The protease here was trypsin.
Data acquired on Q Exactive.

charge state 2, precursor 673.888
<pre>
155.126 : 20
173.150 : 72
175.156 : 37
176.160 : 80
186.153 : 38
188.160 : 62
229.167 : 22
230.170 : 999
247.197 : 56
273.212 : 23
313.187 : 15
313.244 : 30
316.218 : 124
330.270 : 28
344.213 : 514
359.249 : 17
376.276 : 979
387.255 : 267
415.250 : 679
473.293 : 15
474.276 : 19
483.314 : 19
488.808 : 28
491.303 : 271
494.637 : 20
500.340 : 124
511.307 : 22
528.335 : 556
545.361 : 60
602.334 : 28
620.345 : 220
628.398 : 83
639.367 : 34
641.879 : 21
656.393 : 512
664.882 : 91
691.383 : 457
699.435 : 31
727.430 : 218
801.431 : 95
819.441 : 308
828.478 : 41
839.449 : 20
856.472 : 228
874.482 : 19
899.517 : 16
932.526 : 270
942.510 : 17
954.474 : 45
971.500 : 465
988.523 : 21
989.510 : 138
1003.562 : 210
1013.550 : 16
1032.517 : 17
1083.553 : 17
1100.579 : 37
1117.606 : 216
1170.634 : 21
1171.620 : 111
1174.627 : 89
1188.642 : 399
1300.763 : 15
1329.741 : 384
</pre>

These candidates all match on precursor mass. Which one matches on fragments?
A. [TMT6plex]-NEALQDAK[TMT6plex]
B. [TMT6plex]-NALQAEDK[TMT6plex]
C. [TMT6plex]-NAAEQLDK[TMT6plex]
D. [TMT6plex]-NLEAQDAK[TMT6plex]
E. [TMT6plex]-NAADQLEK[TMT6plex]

[TMT6plex]-NALQAEDK[TMT6plex], listed as B. Matching the b and y ions to the spectrum gives 4 for A, 14 for B, 8 for C, 4 for D and 6 for E.

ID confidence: 0.99
Ions assigned: 230.170 intact tag | 313.187 internal ALQ | 316.218 a1 | 344.213 b1 | 359.249 y1-NH3 | 376.276 y1 | 387.255 a2 | 415.250 b2 | 473.293 y2-H2O | 474.276 y2-NH3 | 491.303 y2 | 500.340 a3 | 511.307 b3-NH3 | 528.335 b3 | 602.334 y3-H2O | 620.345 y3 | 628.398 a4 | 639.367 b4-NH3 | 656.393 b4 | 664.882 p-H2O^2 | 691.383 y4 | 699.435 a5 | 727.430 b5 | 801.431 y5-H2O | 819.441 y5 | 828.478 a6 | 839.449 b6-NH3 | 856.472 b6 | 932.526 y6 | 954.474 b7-NH3 | 971.500 b7 | 1003.562 y7